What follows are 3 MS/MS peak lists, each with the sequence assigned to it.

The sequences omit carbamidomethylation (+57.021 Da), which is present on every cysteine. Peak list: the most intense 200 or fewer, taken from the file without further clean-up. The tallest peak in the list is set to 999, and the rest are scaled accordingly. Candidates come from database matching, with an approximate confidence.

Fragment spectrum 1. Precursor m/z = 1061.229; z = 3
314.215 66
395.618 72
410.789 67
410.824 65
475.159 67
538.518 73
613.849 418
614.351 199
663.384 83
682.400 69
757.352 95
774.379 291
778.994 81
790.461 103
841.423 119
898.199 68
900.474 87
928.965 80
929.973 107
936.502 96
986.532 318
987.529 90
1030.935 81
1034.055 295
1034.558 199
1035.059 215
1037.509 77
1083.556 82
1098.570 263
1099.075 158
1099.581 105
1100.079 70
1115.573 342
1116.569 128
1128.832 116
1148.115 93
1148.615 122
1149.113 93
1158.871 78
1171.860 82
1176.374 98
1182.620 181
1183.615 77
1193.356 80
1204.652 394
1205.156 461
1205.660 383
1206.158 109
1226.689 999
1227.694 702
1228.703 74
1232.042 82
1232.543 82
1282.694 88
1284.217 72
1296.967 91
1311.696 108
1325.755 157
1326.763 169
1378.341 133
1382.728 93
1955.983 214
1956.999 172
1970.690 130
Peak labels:
y11++ 613.849
y11++ isotope 614.351
y12++ 663.384
b8-NH3+ 757.352
b8+ 774.379
y7+ 790.461
y17++ 900.474
b10+ 986.532
b10+ isotope 987.529
y20++ 1034.055
y20++ isotope 1034.558
y20++ 2nd isotope 1035.059
y21++ 1098.570
y21++ isotope 1099.075
y21++ 2nd isotope 1099.581
y21++ 3rd isotope 1100.079
b11+ 1115.573
b11+ isotope 1116.569
y22++ 1148.115
y22++ isotope 1148.615
y22++ 2nd isotope 1149.113
y23++ 1204.652
y23++ isotope 1205.156
y23++ 2nd isotope 1205.660
y23++ 3rd isotope 1206.158
y11+ 1226.689
y11+ isotope 1227.694
y11+ 2nd isotope 1228.703
y25++ 1282.694
b13+ 1311.696
y12+ 1325.755
y12+ isotope 1326.763
b14+ 1382.728
b20+ 1955.983
b20+ isotope 1956.999
Putative peptide: FGNDIAGVIVEPVAGNM[+15.9949]GVVPPIEGFLQGLR
P(correct): 90%
Alternative assignments: -
Calculated mass: 3180.6642 Da
Matched intensity: 75%

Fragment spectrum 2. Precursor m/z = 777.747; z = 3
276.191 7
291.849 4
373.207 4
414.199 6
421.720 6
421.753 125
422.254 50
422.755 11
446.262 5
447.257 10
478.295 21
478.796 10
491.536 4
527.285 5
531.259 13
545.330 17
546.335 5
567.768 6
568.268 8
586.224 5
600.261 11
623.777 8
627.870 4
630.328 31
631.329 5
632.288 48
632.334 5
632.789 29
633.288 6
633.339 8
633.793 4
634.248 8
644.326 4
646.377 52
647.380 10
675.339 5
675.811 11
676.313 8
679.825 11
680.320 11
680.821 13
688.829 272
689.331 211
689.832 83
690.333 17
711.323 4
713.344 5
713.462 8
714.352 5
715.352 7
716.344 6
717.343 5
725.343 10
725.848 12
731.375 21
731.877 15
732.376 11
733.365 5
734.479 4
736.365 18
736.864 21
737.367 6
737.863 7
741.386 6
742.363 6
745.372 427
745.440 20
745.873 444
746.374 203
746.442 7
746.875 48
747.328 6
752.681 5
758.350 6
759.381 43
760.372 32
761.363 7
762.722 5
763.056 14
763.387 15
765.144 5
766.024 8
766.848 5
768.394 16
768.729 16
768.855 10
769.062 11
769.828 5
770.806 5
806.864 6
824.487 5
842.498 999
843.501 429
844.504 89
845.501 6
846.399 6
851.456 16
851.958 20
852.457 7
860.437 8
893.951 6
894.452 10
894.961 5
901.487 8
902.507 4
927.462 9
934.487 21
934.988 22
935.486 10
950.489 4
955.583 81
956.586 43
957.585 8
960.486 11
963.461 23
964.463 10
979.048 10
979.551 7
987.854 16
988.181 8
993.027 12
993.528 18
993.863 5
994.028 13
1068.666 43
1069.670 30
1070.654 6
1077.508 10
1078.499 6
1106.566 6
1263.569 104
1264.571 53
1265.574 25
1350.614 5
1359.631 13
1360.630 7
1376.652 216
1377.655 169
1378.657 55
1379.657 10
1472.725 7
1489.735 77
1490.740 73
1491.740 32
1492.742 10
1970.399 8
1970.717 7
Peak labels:
int(NGEL) 414.199
y8++ 421.753
y8++ isotope 422.254
y8++ 2nd isotope 422.755
y4+ 446.262
y9++ 478.295
y9++ isotope 478.796
b5+ 531.259
y5+ 545.330
y5+ isotope 546.335
y12++ 627.870
b6+ 630.328
b6+ isotope 631.329
y6+ 646.377
y6+ isotope 647.380
y7+ 745.440
y7+ isotope 746.442
b7-H2O+ 759.381
b7-NH3+ 760.372
y8-H2O+ 824.487
y8+ 842.498
y8+ isotope 843.501
y8+ 2nd isotope 844.504
y8+ 3rd isotope 845.501
y16++ 851.456
y16++ isotope 851.958
y16++ 2nd isotope 852.457
y9+ 955.583
y9+ isotope 956.586
y9+ 2nd isotope 957.585
b9+ 963.461
b9+ isotope 964.463
y10+ 1068.666
y10+ isotope 1069.670
b10+ 1077.508
b12+ 1263.569
b12+ isotope 1264.571
b12+ 2nd isotope 1265.574
b13-NH3+ 1359.631
b13-NH3+ isotope 1360.630
b13+ 1376.652
b13+ isotope 1377.655
b13+ 2nd isotope 1378.657
b13+ 3rd isotope 1379.657
b14+ 1489.735
b14+ isotope 1490.740
b14+ 2nd isotope 1491.740
b14+ 3rd isotope 1492.742
Putative peptide: IGMTQVFGENGELIPVTVVEAK
P(correct): 90%
Alternative assignments: -
Calculated mass: 2330.2192 Da
Matched intensity: 55%
Protein's organism: Staphylococcus aureus

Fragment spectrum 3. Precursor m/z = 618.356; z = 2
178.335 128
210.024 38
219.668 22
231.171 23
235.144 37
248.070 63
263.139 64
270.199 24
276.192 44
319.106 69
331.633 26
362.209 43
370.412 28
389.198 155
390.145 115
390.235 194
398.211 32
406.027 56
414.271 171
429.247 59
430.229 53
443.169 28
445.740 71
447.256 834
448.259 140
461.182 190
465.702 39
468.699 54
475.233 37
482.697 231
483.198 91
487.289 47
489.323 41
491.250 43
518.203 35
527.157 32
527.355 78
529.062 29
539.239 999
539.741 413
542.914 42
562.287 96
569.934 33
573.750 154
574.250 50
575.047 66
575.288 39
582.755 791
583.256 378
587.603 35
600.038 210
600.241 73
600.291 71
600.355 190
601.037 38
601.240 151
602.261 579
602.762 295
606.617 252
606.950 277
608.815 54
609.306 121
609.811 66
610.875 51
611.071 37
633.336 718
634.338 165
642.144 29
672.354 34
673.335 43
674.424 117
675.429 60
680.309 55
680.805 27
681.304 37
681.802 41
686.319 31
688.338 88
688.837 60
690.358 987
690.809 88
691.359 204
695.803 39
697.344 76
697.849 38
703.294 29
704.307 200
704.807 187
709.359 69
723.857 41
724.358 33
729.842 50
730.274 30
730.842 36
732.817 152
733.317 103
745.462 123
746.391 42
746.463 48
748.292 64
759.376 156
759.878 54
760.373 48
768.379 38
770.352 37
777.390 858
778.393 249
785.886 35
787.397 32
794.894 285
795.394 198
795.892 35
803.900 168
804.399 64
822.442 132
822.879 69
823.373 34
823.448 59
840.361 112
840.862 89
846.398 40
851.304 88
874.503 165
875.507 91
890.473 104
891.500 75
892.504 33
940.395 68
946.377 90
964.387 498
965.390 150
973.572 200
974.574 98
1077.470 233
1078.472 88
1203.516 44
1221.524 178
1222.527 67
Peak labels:
a2+ 235.144
b2+ 263.139
b3+ 362.209
y4+ 414.271
y8-NH3++ 429.247
y9++ 487.289
b4+ 491.250
y5+ 527.355
b5+ 562.287
y6+ 674.424
y6+ isotope 675.429
b6+ 709.359
y7+ 745.462
y7+ isotope 746.463
b7+ 822.442
b7+ isotope 823.448
y8+ 874.503
y8+ isotope 875.507
y9+ 973.572
y9+ isotope 974.574
Putative peptide: VYVEAFIPVAK
P(correct): 90%
Alternative assignments: -
Calculated mass: 1234.6962 Da
Matched intensity: 10%

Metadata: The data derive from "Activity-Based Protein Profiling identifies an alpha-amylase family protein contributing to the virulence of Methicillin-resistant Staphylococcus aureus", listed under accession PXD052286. In terms of species, the sample is from Staphylococcus aureus. Activity-based protein profiling was used to find active retaining glycosidases in methicillin-resistant Staphylococcus aureus as possible drug targets. Live USA300 JE2 cells were labelled with a cocktail of three biotinylated glycosidase probes or with DMSO vehicle, in three biological replicates, and the probe-bound proteins were enriched on streptavidin and identified by LC-MS/MS. Candidate enzymes were then tested by CRISPRi silencing for growth, biofilm formation and virulence. Live cells labelled with biotinylated probes (2 µM) or DMSO, lysed in RIPA, streptavidin enrichment, on-bead trypsin digestion, C18 cleanup; nanoLC C18 60 min gradient, Orbitrap Exploris 480 DDA Top20; Proteome Discoverer 2.5. Conditions of this sample: strain: USA300 JE2; material: cells; medium: tryptic soy agar with 100 mM MgCl2; time: 24 h growth; extract: streptavidin enrichment of probe-labelled proteins. The proteins underwent trypsin digestion. Fragmentation by CID.